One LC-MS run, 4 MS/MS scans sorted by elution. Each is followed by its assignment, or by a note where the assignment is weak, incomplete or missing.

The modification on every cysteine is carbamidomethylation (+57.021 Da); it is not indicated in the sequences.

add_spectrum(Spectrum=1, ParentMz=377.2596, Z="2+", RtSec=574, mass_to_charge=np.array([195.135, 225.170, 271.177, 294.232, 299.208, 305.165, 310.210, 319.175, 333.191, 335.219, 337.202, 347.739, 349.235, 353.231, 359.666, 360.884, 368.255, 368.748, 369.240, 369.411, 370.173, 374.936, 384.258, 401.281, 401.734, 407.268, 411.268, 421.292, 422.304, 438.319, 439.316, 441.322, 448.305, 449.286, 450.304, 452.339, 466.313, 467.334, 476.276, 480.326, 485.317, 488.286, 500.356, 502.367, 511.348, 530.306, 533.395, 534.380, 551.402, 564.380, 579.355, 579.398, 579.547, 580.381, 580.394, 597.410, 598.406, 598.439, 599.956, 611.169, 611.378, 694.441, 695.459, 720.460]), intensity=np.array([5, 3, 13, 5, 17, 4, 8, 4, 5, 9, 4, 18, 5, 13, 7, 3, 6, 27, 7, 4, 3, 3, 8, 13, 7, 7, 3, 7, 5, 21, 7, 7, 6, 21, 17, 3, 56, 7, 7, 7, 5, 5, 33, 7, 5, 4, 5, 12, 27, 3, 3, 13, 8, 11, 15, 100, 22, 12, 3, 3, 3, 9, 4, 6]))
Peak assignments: none
Leading candidate: unidentified

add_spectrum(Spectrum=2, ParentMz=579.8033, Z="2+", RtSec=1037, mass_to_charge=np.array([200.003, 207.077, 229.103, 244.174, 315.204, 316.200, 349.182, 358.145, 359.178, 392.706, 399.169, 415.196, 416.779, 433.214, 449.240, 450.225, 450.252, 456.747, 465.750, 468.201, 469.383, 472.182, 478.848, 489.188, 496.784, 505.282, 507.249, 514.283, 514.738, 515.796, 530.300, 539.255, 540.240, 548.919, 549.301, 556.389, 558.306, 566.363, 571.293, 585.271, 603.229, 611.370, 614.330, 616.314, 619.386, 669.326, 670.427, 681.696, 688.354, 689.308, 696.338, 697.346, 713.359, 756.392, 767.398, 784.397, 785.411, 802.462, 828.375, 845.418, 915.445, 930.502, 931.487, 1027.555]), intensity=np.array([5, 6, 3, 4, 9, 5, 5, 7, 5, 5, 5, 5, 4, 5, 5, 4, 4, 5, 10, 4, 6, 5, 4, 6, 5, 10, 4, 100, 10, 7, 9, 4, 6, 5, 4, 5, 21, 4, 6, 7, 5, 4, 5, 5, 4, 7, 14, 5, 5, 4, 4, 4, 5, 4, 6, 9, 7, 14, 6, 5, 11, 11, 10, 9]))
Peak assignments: y3 +APK (315.204) | y5 +IK (556.389) | y6 +N (670.427) | y8 +EM (930.502) | y8^2 (465.750) | y9 +P (1027.555) | y9^2 (514.283) | b2 +MP (229.103) | b3 +E (358.145) | b4 +M (489.188) | b5 +N (603.229) | b8 +IKA (915.445) | y8-H2O^2 (456.747) | y9-H2O^2 (505.282) | p-NH3^2 (571.293) | MNI internal (359.178) | PEMNI internal (585.271)
Leading candidate: MPEMNIKAPK
Match confidence: 0.99

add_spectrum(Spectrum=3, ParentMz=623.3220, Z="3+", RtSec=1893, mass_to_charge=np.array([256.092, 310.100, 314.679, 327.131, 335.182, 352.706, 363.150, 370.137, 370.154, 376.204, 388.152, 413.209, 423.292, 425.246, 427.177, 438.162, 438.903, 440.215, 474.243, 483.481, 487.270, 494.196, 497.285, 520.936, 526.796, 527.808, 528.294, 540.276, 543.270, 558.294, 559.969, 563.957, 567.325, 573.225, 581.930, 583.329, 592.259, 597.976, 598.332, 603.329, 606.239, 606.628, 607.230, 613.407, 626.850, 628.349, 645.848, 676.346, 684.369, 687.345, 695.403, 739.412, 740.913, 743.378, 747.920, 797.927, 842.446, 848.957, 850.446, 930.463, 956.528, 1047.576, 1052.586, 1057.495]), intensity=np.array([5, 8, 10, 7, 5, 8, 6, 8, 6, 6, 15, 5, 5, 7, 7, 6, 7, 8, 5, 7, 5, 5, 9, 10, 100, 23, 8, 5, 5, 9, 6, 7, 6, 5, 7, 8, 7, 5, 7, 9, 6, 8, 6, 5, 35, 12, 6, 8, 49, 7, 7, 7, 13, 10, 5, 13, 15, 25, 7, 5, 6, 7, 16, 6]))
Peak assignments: none
Leading candidate: no peptide assigned

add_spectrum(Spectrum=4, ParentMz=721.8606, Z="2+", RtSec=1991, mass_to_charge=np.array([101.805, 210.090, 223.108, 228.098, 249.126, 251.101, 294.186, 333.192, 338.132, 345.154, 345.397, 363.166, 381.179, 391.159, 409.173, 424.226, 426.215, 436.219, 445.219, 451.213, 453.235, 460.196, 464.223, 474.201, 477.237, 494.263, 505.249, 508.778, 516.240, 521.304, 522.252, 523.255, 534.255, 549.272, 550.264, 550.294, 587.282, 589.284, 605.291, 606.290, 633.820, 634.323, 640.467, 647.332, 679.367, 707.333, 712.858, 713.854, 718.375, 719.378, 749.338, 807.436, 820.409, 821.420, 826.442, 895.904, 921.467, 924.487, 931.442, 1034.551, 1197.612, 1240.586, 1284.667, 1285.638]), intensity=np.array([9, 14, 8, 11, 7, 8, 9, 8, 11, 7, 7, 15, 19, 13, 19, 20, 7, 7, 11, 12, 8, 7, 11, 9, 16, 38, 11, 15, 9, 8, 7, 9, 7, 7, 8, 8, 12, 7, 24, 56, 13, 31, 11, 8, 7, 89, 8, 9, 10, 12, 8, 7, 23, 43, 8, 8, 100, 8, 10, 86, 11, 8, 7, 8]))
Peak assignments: none
Leading candidate: not identified

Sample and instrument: Species of origin: Ovis aries. Proteomic profiling of biodegradable small-diameter tissue-engineered vascular grafts explanted from the sheep carotid artery after long-term implantation, to find molecular signatures of graft remodelling or failure. Grafts are compared with intact contralateral carotid arteries from the same animals. The protease used was trypsin. The instrument used was timsTOF Pro.